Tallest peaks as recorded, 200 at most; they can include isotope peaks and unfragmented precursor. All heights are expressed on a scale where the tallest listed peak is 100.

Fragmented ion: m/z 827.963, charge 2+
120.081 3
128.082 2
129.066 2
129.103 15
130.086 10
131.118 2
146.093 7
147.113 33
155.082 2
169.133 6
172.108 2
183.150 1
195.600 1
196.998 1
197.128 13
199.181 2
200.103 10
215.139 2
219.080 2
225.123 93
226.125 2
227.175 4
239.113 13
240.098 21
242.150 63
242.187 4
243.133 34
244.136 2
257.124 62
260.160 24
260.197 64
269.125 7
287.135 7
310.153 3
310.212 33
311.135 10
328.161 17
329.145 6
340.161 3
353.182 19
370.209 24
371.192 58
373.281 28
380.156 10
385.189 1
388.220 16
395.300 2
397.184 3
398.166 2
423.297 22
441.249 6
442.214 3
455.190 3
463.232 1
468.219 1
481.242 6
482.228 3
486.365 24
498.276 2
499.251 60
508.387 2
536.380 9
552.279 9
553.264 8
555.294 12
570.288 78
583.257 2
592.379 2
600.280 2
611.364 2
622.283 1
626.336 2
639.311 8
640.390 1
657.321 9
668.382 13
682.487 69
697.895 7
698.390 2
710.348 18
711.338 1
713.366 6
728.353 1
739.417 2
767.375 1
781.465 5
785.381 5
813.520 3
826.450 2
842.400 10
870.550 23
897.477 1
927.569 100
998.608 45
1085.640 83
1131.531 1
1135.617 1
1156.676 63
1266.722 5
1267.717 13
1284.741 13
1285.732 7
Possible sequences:
#1 [Acetyl]-SIQQASAGGMPVLILK	0.99
Elemental formula: C73H127N19O22S
Calculated monoisotopic mass: 1653.9124 Da
Protein: Archaeal thermosome (thsA, A0A060HVX6)
Annotated peaks:
* 927.569 = y9
* 225.123 = b2-H2O
* 1085.640 = y11
* 570.288 = b5
* 682.487 = y6
* 260.197 = y2
* 242.150 = int(IQ)
* 1156.676 = y12
* 257.124 = int(QQ)
* 499.251 = b4
* 371.192 = b3
* 998.608 = y10
* 243.133 = b2
* 310.212 = int(PVL)
* 147.113 = y1
* 373.281 = y3
* 370.209 = int(IQQ)
* 486.365 = y4
* 870.550 = y8
* 423.297 = int(PVLI)
* 353.182 = b3-H2O
* 710.348 = b7-H2O
* 328.161 = int(QQA)
* 129.103 = y1-H2O
* 1284.741 = y13
* 1267.717 = y13-NH3
* 197.128 = int(PV)
* 200.103 = int(QA)
* 130.086 = y1-NH3
* 842.400 = b9
* 657.321 = b6
* 536.380 = int(PVLIL)
* 552.279 = b5-H2O
* 639.311 = b6-H2O
* 553.264 = b5-NH3
* 287.135 = int(QAS)
* 697.895 = y14-H2O++
* 269.125 = int(QAS-H2O)
* 481.242 = b4-H2O
* 169.133 = int(PV-CO)
* 441.249 = int(IQQA)
* 1266.722 = y13-H2O
* 785.381 = b8
* 227.175 = int(LI)
* 242.187 = y2-H2O
* 482.228 = b4-NH3
* 813.520 = y7
* 244.136 = b2 isotope
* 172.108 = int(QA-CO)
* 226.125 = b2-H2O isotope
* 698.390 = y14-H2O++ isotope
* 215.139 = a2
* 199.181 = int(LI-CO)
* 129.066 = int(AG)
* 728.353 = b7
* 385.189 = int(GMPV)
* 767.375 = b8-H2O

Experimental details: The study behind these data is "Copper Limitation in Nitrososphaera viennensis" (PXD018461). Source organism: Nitrososphaera viennensis EN76. The sample: strain: EN76; material: cells; treatment: copper limitation (TETA chelator); time: 13 days; extract: TRIzol protein extract. The protease here was trypsin. The spectra were recorded on Q Exactive Plus. Where isotope peaks gave a fragment's charge, it was converted to its singly charged m/z.